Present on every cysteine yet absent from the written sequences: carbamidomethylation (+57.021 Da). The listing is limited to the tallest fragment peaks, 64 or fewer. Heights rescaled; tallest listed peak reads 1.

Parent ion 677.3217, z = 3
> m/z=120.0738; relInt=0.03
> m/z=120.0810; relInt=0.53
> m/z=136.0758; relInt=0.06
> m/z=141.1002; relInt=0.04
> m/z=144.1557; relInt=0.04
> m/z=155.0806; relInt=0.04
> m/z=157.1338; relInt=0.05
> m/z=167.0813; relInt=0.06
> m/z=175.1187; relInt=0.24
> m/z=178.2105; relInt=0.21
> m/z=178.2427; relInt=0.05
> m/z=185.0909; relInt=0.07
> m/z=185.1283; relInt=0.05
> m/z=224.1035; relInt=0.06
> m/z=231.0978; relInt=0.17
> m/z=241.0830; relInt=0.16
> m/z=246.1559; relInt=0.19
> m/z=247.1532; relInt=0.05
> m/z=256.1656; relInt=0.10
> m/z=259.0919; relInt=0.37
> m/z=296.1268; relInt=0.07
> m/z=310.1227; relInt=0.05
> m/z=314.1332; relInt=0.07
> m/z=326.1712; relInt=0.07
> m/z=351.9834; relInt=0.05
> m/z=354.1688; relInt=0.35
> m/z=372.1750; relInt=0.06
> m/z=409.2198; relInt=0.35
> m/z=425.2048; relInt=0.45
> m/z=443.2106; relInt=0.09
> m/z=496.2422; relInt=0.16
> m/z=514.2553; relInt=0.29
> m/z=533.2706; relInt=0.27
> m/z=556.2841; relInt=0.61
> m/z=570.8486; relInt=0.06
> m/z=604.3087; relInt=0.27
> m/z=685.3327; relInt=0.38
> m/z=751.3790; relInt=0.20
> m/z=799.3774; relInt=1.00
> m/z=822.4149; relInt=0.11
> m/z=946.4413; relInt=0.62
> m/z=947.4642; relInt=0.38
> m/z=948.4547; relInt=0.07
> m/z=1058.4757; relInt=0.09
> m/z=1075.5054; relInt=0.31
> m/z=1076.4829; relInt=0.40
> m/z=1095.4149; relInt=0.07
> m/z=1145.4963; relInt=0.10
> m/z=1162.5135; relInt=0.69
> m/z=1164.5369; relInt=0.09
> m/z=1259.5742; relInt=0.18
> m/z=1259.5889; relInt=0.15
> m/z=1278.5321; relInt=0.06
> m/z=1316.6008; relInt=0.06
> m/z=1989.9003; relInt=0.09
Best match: EEIAALSGPSEFNEFYAR
Certainty: 0.99
Modified residues: none
Precursor mass error: +0.2 ppm
Measured neutral mass: 2028.943 Da
Assignments:
m/z 120.0810: imm. F
m/z 136.0758: imm. Y
m/z 155.0806: int. GP
m/z 157.1338: int. IA-CO
m/z 167.0813: int. PS-H2O
m/z 175.1187: y1
m/z 185.0909: int. PS
m/z 185.1283: int. IA
m/z 231.0978: a2
m/z 241.0830: b2-H2O
m/z 246.1559: y2
m/z 256.1656: int. IAA
m/z 259.0919: b2
m/z 314.1332: int. PSE
m/z 354.1688: b3-H2O
m/z 372.1750: b3
m/z 409.2198: y3
m/z 425.2048: b4-H2O
m/z 443.2106: b4
m/z 496.2422: b5-H2O
m/z 514.2553: b5
m/z 556.2841: y4
m/z 685.3327: y5
m/z 799.3774: y6
m/z 946.4413: y7
m/z 1058.4757: y8-NH3
m/z 1075.5054: y8
m/z 1145.4963: y9-NH3
m/z 1162.5135: y9
m/z 1259.5742: y10
m/z 1316.6008: y11

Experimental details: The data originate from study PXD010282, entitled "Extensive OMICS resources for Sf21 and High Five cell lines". Species in the dataset: Spodoptera frugiperda and Trichoplusia ni. The sample: strain: High Five; material: cells; extract: tryptic peptides, high pH reversed-phase prefractionated; method: MaxQuant Andromeda peak list, HCD FTMS. The proteins had been digested by trypsin. Note that fragments of known charge are reported as if singly charged.